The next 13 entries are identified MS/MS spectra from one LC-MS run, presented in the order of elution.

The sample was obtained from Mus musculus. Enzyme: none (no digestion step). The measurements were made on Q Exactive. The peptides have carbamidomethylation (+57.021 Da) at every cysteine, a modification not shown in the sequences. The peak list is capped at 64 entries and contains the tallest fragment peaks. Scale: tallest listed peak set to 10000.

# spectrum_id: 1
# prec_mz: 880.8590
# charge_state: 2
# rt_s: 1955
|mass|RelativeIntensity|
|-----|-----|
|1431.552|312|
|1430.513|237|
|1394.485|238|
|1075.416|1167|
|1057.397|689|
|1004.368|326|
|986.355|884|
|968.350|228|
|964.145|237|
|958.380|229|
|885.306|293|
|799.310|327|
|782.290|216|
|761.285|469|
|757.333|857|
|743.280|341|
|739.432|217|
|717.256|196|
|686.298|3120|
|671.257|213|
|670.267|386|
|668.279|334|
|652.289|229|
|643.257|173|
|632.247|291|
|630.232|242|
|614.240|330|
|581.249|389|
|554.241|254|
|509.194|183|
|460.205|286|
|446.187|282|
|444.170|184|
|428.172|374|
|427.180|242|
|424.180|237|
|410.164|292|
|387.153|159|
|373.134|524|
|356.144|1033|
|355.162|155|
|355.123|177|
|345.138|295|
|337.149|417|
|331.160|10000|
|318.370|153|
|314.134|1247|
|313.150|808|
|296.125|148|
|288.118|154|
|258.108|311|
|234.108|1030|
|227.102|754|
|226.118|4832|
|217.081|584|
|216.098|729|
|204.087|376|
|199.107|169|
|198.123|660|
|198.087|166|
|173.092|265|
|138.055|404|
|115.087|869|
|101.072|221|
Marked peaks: y2+ (234.108), y3+ (331.160), y4+ (460.205), y6+ (686.298), y7+ (757.333), b2+ (173.092), b3+ (288.118), b5+ (446.187), b7+ (632.247), b8+ (761.285), b11+ (1004.368), b12+ (1075.416), y2-H2O+ (216.098), y2-NH3+ (217.081), y3-H2O+ (313.150), y3-NH3+ (314.134), b5-H2O+ (428.172), b7-H2O+ (614.240), b8-H2O+ (743.280), b12-H2O+ (1057.397), int(PQ-CO) (198.123), int(PE-CO) (199.107), int(PQ) (226.118), int(PE) (227.102), int(AGE) (258.108), int(EPQ-H2O) (337.149), int(ADSA) (345.138), int(EPQ) (355.162), int(PEE) (356.144), int(GEEG) (373.134), int(AGEE) (387.153), int(EAPE) (427.180), Q immonium (101.072)
Sequences that fit:
- TADSAGEEGGEAPEEPQS (99%)
Explained intensity: 79%
Cleavages seen: 10 of 17
Precursor neutral mass: 1759.703 Da

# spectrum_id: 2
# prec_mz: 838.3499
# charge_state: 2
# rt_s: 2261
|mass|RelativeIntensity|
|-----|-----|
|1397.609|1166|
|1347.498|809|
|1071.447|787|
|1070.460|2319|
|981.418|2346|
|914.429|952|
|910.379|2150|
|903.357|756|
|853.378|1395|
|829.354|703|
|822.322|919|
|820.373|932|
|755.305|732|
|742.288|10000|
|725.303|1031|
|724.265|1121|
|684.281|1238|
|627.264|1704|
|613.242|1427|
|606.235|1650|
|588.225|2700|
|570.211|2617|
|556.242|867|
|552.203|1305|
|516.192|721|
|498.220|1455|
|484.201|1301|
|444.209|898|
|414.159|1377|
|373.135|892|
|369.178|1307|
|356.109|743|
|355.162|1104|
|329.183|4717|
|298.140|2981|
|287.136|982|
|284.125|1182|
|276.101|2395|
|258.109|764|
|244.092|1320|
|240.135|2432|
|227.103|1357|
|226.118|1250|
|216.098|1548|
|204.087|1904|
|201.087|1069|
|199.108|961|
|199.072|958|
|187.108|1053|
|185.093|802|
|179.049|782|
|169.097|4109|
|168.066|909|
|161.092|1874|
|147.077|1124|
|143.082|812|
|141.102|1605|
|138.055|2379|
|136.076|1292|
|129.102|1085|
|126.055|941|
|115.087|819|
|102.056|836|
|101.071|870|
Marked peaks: y2+ (161.092), y4+ (329.183), y5+ (444.209), y11+ (1070.460), b7+ (606.235), b10+ (903.357), b14+ (1347.498), y2-H2O+ (143.082), y7-H2O+ (684.281), b3-H2O+ (244.092), b4-H2O+ (373.135), b7-H2O+ (588.225), a2+ (147.077), prec-H2O++ (829.354), int(SGA) (216.098), int(GAP) (226.118), int(PAA) (240.135), int(DPA) (284.125), int(APE) (298.140), int(GAPE) (355.162), int(APEA) (369.178), int(PEAAE) (498.220), int(PEAAEE) (627.264), E immonium (102.056)
Sequences that fit:
- SSSESGAPEAAEEDPAAA (90%)
Explained intensity: 38%
Cleavages seen: 5 of 17
Precursor neutral mass: 1674.685 Da

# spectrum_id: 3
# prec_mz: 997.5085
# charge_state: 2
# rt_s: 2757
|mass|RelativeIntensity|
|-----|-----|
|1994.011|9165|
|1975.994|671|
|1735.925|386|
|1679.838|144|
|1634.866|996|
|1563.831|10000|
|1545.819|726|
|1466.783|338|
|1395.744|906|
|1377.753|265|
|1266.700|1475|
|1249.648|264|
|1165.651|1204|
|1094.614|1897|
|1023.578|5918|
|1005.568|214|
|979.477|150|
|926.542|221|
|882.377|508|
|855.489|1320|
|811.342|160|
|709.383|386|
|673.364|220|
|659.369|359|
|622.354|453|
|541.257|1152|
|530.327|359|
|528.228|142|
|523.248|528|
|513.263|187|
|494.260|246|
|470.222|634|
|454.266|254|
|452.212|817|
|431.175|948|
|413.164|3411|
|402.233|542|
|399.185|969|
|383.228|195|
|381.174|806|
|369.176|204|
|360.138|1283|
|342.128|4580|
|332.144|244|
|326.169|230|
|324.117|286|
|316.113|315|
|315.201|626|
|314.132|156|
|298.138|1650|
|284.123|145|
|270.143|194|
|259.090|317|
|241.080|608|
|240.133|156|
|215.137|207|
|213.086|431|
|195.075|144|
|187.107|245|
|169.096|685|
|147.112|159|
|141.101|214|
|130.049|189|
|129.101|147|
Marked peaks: y1+ (147.112), y3+ (315.201), y4+ (402.233), y5+ (530.327), y6+ (659.369), y8+ (855.489), y10+ (1023.578), y11+ (1094.614), y12+ (1165.651), y13+ (1266.700), y14+ (1395.744), y15+ (1466.783), y16+ (1563.831), y17+ (1634.866), y18+ (1735.925), b1+ (130.049), b2+ (259.090), b3+ (360.138), b4+ (431.175), b5+ (528.228), y1-H2O+ (129.101), y10-H2O+ (1005.568), y16-H2O+ (1545.819), b2-H2O+ (241.080), b3-H2O+ (342.128), b4-H2O+ (413.164), b8-H2O+ (811.342), b9-H2O+ (882.377), a3+ (332.144), int(AP-CO) (141.101), int(AP) (169.096), int(APA) (240.133), int(TAP) (270.143), int(PAE) (298.138), int(PVE) (326.169), int(APAE) (369.176), int(ETAP) (399.185), int(PVEK) (454.266), int(PAETA) (470.222), int(PAPVE) (494.260), int(PAETAA) (541.257), int(PAPVEK) (622.354)
Sequences that fit:
- [Acetyl]-SETAPAETAAPAPVEKSPAK (99%)
Explained intensity: 75%
Cleavages seen: 16 of 19
Precursor neutral mass: 1993.002 Da

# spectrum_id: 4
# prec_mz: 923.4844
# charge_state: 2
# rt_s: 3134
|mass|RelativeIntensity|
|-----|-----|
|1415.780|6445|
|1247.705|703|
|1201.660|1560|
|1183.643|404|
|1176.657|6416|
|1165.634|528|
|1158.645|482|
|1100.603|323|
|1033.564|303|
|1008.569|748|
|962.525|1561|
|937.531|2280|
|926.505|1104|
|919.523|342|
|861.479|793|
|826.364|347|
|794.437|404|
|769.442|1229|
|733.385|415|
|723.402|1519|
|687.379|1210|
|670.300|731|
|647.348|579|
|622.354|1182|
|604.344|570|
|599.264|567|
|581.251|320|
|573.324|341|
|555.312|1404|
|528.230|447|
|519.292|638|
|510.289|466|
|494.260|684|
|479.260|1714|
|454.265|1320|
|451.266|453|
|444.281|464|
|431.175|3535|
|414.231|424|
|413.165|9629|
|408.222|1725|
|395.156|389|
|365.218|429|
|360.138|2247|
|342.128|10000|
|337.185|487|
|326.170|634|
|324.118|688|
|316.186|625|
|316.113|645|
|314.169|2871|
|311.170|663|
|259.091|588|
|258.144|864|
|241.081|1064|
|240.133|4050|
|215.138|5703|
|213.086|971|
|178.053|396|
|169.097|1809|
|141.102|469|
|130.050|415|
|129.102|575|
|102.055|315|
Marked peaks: y2+ (215.138), y3+ (316.186), y4+ (444.281), y5+ (573.324), y7+ (769.442), y9+ (937.531), y10+ (1008.569), y12+ (1176.657), y13+ (1247.705), y15+ (1415.780), y17++ (794.437), b1+ (130.050), b2+ (259.091), b3+ (360.138), b4+ (431.175), b5+ (528.230), b6+ (599.264), b7+ (670.300), y5-H2O+ (555.312), y9-H2O+ (919.523), y12-H2O+ (1158.645), b2-H2O+ (241.081), b3-H2O+ (342.128), b4-H2O+ (413.165), b6-H2O+ (581.251), a1+ (102.055), int(AP-CO) (141.102), int(AP) (169.097), int(APA) (240.133), int(EK) (258.144), int(APAA) (311.170), int(PVE) (326.170), int(PAAP) (337.185), int(PAPV) (365.218), int(PAAPA) (408.222), int(PVEK) (454.265), int(PAAPAA) (479.260), int(PAPVE) (494.260), int(PAPVEK) (622.354)
Sequences that fit:
- [Acetyl]-SETAPAAPAAPAPVEKTPV (99%)
Explained intensity: 79%
Cleavages seen: 14 of 18
Precursor neutral mass: 1844.954 Da

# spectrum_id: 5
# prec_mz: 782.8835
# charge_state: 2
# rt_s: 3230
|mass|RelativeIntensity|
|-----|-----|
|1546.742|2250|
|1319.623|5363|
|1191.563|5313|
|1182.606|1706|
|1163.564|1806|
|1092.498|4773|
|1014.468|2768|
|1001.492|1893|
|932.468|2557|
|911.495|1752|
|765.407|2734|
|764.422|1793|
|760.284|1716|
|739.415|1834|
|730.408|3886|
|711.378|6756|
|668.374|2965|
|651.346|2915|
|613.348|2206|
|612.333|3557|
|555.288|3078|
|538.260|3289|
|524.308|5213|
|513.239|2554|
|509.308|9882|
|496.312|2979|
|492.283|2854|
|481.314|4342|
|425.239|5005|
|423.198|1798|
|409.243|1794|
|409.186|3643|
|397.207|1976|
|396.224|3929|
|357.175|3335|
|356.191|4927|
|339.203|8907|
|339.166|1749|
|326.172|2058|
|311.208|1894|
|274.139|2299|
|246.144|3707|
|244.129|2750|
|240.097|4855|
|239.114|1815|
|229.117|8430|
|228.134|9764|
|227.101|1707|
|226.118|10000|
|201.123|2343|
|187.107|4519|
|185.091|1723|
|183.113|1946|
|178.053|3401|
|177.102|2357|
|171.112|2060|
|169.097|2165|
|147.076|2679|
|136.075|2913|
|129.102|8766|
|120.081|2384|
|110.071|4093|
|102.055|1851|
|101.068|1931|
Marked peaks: y2+ (246.144), b7+ (730.408), b9+ (932.468), b10+ (1092.498), b11+ (1191.563), b12+ (1319.623), y2-H2O+ (228.134), y2-NH3+ (229.117), y3-H2O+ (356.191), y3-NH3+ (357.175), a11+ (1163.564)
Sequences that fit:
- KTNLSSVSDCVQQV (90%)
Explained intensity: 24%
Cleavages seen: 5 of 13
Precursor neutral mass: 1563.752 Da

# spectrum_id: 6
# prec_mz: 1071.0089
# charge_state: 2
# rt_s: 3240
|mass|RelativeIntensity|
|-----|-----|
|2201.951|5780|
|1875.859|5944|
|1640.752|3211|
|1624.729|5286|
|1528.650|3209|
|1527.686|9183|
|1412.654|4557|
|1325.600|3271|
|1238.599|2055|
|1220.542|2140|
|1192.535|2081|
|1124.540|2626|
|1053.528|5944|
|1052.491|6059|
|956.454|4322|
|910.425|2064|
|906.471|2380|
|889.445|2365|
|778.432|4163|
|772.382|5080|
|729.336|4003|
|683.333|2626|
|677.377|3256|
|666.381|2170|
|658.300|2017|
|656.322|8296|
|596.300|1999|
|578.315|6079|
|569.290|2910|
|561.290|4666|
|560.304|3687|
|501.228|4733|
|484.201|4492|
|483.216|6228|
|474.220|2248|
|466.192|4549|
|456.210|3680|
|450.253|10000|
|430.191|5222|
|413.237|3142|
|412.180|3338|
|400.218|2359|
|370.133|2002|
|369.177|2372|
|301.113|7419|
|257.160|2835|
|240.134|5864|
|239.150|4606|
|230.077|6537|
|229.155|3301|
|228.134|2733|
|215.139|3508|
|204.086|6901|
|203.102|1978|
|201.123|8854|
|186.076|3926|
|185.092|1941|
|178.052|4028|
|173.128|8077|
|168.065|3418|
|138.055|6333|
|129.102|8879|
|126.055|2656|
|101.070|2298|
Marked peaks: y4+ (450.253), y5+ (578.315), y6+ (677.377), y7+ (778.432), y8+ (906.471), y10+ (1124.540), y11+ (1238.599), y13+ (1412.654), y14+ (1527.686), y15+ (1640.752), b2+ (201.123), b4+ (430.191), b5+ (501.228), b7+ (729.336), b17++ (910.425), y2-H2O+ (203.102), y5-H2O+ (560.304), y5-NH3+ (561.290), y8-NH3+ (889.445), b4-H2O+ (412.180), b5-H2O+ (483.216), b5-NH3+ (484.201), b6-H2O+ (596.300), a2+ (173.128), int(NDA) (301.113), Q immonium (101.070)
Sequences that fit:
- SLNDALDSSNSMQTVQKTTT (99%)
Explained intensity: 43%
Cleavages seen: 13 of 19
Precursor neutral mass: 2140.003 Da

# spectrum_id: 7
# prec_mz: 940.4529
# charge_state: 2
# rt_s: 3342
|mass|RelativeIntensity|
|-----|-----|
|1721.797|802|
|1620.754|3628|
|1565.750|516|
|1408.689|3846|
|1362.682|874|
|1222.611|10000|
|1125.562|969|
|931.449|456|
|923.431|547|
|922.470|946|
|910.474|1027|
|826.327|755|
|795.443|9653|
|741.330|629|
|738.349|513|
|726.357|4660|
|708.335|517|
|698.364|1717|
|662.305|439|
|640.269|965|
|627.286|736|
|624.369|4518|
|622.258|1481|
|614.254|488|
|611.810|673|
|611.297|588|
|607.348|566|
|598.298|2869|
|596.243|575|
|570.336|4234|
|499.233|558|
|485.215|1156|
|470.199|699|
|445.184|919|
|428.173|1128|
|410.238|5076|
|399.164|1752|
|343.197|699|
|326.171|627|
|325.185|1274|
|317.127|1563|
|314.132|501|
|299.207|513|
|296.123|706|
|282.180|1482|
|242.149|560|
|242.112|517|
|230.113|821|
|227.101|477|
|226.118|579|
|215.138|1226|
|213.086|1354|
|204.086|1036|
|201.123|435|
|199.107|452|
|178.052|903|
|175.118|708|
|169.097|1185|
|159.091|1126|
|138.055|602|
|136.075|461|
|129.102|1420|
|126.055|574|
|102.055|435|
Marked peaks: y1+ (175.118), y5+ (570.336), y7+ (795.443), y8+ (910.474), y10+ (1125.562), y11+ (1222.611), y11++ (611.810), y12+ (1408.689), y14+ (1620.754), b3-H2O+ (242.112), b6-H2O+ (640.269), prec-H2O++ (931.449), int(TP) (199.107), int(PD) (213.086), int(PQ) (226.118), int(LQ) (242.149), int(TPD-H2O) (296.123), int(TPD) (314.132), int(PDW) (399.164), int(PSQD) (428.173), W immonium (159.091)
Sequences that fit:
- ASTPDWPSQDPQPGLQR (99%)
Explained intensity: 48%
Cleavages seen: 8 of 16
Precursor neutral mass: 1878.891 Da

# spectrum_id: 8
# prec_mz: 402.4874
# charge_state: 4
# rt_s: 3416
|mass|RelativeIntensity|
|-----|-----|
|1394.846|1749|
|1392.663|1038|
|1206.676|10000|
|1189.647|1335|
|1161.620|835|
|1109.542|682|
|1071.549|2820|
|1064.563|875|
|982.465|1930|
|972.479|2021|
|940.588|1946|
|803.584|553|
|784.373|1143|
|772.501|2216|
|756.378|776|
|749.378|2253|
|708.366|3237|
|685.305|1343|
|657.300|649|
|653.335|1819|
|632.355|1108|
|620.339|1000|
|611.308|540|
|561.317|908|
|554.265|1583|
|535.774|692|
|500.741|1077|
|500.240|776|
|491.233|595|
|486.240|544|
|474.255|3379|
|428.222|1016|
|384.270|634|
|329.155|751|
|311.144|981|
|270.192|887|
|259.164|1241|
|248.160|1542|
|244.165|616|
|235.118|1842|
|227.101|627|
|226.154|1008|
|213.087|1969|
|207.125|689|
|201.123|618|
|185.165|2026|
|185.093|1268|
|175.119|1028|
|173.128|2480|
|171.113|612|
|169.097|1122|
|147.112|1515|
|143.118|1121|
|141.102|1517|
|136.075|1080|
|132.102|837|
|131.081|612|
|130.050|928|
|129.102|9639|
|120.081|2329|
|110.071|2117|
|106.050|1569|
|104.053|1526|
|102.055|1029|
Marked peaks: y1+ (147.112), y7+ (772.501), y9+ (940.588), y14+ (1394.846), b2+ (213.087), y1-H2O+ (129.102), a2+ (185.093)
Sequences that fit:
- PDPAKSAPAPKKGSKK (90%)
Explained intensity: 20%
Cleavages seen: 4 of 15
Precursor neutral mass: 1605.920 Da

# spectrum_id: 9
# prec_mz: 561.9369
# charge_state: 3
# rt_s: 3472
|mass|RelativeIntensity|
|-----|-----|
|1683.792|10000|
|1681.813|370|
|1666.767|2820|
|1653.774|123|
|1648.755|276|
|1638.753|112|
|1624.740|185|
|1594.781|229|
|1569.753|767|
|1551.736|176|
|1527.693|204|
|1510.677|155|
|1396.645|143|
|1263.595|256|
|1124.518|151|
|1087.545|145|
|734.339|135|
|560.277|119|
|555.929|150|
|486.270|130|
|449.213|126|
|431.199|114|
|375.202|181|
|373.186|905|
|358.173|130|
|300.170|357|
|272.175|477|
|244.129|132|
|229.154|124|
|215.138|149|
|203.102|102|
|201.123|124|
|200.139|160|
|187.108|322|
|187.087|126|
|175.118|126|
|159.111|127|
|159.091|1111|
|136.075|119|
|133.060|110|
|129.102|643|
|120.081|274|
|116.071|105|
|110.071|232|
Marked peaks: y1+ (133.060), y5+ (560.277), y7+ (734.339), y15+ (1527.693), b11+ (1124.518), b15+ (1551.736), y15-NH3+ (1510.677), b12-NH3+ (1263.595), prec-H2O+++ (555.929), prec+ (1683.792), F immonium (120.081)
Sequences that fit:
- RRMFGGSGTSSRPSSN (90%)
Explained intensity: 51%
Cleavages seen: 4 of 15
Precursor neutral mass: 1682.789 Da

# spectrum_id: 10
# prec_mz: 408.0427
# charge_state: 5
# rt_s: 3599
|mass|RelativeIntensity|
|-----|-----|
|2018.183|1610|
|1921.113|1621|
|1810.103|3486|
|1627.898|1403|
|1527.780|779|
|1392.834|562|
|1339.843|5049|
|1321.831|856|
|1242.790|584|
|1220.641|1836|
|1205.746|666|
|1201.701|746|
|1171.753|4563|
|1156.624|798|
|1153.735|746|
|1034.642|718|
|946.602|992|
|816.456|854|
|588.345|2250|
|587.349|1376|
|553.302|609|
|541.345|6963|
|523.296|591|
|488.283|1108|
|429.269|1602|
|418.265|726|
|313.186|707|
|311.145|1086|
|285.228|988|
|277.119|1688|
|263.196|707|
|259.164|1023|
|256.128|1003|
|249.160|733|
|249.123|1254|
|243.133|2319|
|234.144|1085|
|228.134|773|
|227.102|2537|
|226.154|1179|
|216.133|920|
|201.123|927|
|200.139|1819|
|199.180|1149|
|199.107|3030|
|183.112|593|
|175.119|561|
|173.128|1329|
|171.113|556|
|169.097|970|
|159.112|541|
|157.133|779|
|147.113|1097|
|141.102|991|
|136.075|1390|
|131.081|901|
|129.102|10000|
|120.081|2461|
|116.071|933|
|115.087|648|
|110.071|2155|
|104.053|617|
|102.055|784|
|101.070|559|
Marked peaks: y1+ (147.113), y2+ (234.144), y4+ (418.265), y9+ (946.602), y11+ (1171.753), y12+ (1242.790), y13+ (1339.843), y18+ (1810.103), b2+ (227.102), y1-H2O+ (129.102), y2-H2O+ (216.133), y4-NH3++ (201.123), y11-H2O+ (1153.735), y13-H2O+ (1321.831), y19-H2O+ (1921.113), a2+ (199.107), int(SAP) (256.128), int(PSK) (313.186), E immonium (102.055)
Sequences that fit:
- PEPSKSAPAPKKGSKKAISK (90%)
Explained intensity: 42%
Cleavages seen: 8 of 19
Precursor neutral mass: 2035.177 Da

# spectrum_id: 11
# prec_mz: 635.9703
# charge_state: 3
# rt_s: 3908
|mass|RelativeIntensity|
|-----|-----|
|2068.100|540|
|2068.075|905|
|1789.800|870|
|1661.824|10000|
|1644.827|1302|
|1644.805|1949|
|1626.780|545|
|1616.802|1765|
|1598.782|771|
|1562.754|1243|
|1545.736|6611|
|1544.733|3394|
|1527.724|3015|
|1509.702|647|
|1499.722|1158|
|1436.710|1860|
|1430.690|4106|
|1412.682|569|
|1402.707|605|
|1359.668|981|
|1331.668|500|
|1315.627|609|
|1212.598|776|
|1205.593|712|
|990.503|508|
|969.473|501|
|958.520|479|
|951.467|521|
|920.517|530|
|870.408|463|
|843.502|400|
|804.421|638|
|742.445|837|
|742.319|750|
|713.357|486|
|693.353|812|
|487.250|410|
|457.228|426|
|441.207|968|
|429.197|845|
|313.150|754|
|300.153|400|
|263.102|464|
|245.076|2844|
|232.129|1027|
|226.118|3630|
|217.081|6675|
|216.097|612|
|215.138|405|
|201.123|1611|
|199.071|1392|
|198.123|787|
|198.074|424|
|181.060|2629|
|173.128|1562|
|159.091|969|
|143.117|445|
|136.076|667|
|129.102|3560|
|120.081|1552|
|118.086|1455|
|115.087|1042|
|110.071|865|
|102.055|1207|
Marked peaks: y1+ (118.086), y2+ (232.129), y6+ (693.353), y8+ (920.517), y12+ (1436.710), y14+ (1661.824), b2+ (245.076), y11-H2O+ (1331.668), y14-NH3+ (1644.805), a2+ (217.081), int(PQS) (313.150), int(PQSQ) (441.207), E immonium (102.055), F immonium (120.081), W immonium (159.091)
Sequences that fit:
- DEPQSQWDKVKDFANV (90%)
Explained intensity: 36%
Cleavages seen: 6 of 15
Precursor neutral mass: 1904.889 Da

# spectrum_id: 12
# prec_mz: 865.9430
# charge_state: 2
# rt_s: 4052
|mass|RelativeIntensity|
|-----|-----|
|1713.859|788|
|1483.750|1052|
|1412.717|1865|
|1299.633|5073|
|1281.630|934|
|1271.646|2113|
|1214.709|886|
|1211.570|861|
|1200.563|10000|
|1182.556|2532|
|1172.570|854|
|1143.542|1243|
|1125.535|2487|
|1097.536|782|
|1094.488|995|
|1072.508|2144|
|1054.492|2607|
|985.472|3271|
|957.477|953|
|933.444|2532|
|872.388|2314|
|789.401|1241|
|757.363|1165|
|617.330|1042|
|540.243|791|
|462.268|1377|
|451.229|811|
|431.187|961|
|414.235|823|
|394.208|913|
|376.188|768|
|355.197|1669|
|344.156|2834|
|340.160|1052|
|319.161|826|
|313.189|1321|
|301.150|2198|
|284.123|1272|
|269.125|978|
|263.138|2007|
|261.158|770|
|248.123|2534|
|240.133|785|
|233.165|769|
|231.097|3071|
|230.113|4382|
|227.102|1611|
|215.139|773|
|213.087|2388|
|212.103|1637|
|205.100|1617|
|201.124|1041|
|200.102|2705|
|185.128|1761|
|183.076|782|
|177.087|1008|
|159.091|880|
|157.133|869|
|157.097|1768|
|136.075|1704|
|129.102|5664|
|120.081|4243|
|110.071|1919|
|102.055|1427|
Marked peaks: y2+ (248.123), y3+ (319.161), b7+ (757.363), b8+ (872.388), b9+ (985.472), b10+ (1072.508), b11+ (1143.542), b12+ (1200.563), b13+ (1299.633), b14+ (1412.717), b15+ (1483.750), y1-H2O+ (102.055), y2-H2O+ (230.113), y2-NH3+ (231.097), y3-H2O+ (301.150), y4-H2O+ (414.235), b3-H2O+ (240.133), b10-H2O+ (1054.492), b11-H2O+ (1125.535), b12-H2O+ (1182.556), b13-H2O+ (1281.630), a9+ (957.477), a12+ (1172.570), int(GV-CO) (129.102), int(GV) (157.097), int(LA-CO) (157.133), int(LA) (185.128), int(AQ) (200.102), int(LS) (201.124), int(LAQ) (313.189), H immonium (110.071), F immonium (120.081)
Sequences that fit:
- SGIHSFQDLSAGVLAQT (99%)
Explained intensity: 65%
Cleavages seen: 9 of 16
Precursor neutral mass: 1729.871 Da

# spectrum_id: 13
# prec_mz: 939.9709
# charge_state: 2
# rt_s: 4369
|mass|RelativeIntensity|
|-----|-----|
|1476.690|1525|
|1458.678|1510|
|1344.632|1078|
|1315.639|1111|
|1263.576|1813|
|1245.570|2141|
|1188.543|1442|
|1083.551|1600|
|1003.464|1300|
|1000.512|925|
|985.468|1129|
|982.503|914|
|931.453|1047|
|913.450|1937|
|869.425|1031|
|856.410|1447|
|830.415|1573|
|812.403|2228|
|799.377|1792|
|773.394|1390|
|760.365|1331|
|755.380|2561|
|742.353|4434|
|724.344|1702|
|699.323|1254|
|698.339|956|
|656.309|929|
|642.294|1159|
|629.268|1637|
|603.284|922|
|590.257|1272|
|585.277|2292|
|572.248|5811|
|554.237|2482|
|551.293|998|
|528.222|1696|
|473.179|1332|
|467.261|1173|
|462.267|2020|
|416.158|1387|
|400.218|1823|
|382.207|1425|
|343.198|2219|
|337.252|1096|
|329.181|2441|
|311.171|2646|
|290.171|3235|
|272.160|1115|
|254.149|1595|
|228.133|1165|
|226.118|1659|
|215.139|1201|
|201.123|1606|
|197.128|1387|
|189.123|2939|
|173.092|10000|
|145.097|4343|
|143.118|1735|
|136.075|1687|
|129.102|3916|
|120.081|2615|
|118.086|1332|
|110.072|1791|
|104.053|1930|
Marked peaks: y1+ (118.086), y2+ (189.123), y3+ (290.171), b7+ (590.257), b9+ (760.365), b16+ (1263.576), b19+ (1476.690), y3-H2O+ (272.160), b5-H2O+ (416.158), b6-H2O+ (473.179), b7-H2O+ (572.248), b8-H2O+ (629.268), b9-H2O+ (742.353), b10-H2O+ (799.377), b12-H2O+ (1003.464), b15-H2O+ (1188.543), b16-H2O+ (1245.570), b17-H2O+ (1344.632), b19-H2O+ (1458.678), prec-NH3++ (931.453), int(GLG) (228.133), int(GGIT) (329.181), int(GITA) (343.198), M immonium (104.053), F immonium (120.081)
Sequences that fit:
- GSMGTGVGLGGFGGAGVGGITAV (90%)
Explained intensity: 40%
Cleavages seen: 7 of 22
Precursor neutral mass: 1877.927 Da